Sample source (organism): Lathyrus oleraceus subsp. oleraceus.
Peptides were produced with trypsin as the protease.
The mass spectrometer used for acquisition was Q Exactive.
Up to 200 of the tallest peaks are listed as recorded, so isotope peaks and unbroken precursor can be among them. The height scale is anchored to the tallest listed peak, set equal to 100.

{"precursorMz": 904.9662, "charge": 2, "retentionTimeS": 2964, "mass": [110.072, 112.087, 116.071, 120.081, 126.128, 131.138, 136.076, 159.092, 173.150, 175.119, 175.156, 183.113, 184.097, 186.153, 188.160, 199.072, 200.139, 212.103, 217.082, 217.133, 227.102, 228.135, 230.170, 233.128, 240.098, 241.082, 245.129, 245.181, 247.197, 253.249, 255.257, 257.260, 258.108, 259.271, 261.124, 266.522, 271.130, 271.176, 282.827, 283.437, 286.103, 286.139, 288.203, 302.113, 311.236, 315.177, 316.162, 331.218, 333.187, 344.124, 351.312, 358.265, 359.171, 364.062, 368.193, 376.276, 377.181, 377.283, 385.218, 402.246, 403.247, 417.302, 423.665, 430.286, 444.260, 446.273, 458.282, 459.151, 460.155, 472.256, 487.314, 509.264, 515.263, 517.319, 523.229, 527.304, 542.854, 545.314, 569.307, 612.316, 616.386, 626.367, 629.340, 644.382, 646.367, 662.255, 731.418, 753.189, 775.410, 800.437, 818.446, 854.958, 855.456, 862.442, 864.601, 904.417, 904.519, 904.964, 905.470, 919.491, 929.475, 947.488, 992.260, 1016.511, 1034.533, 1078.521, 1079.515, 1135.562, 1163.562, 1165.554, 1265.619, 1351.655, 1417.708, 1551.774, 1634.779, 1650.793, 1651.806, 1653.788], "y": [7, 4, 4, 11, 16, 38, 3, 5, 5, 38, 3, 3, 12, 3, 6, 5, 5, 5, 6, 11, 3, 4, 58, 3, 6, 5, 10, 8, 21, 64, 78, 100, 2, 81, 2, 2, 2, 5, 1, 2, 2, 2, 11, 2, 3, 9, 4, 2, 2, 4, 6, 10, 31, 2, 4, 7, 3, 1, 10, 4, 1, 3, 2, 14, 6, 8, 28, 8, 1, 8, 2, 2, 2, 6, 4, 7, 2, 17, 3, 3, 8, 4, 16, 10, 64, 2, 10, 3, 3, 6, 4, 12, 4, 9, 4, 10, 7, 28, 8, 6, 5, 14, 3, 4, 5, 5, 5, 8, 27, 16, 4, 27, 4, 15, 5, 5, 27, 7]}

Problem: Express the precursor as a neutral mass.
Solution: 1807.918 Da = 2 × (m/z − 1.00728).

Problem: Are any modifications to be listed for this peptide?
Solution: Yes, the peptide carries a TMT 6/10/11-plex tag on the N-terminus and succinylation on K1.

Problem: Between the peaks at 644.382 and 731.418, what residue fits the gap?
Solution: They sit 87.036 apart, and that matches serine (S) (residue mass 87.032).

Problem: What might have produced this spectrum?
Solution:
  [+229.1629]-K[+100.0160]SVSSESEPFNLR, 90%

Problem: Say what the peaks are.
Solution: 112.09 imm. R-NH3, 120.08 imm. F, 126.13 tag reporter, 131.14 tag reporter, 175.12 y1, 230.17 intact tag, 271.18 y2-NH3, 288.20 y2, 359.17 int. PFN, 385.22 y3-NH3, 402.25 y3, 403.25 y3 iso1, 430.29 a1, 458.28 b1, 472.26 int. PFNL, 517.32 a2, 527.30 b2-H2O, 545.31 b2, 616.39 a3, 626.37 b3-H2O, 629.34 y5-NH3, 644.38 b3, 646.37 y5, 731.42 b4, 775.41 y6, 800.44 b5-H2O, 818.45 b5, 862.44 y7, 904.96 precursor 2+, 905.47 precursor 2+ iso1, 919.49 a6, 929.48 b6-H2O, 947.49 b6, 1016.51 b7-H2O, 1078.52 y9, 1079.52 y9 iso1, 1135.56 a8, 1163.56 b8, 1165.55 y10, 1351.66 y12

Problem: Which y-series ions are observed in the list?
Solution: y1, y2, y3, y5, y6, y7, y9, y10 and y12.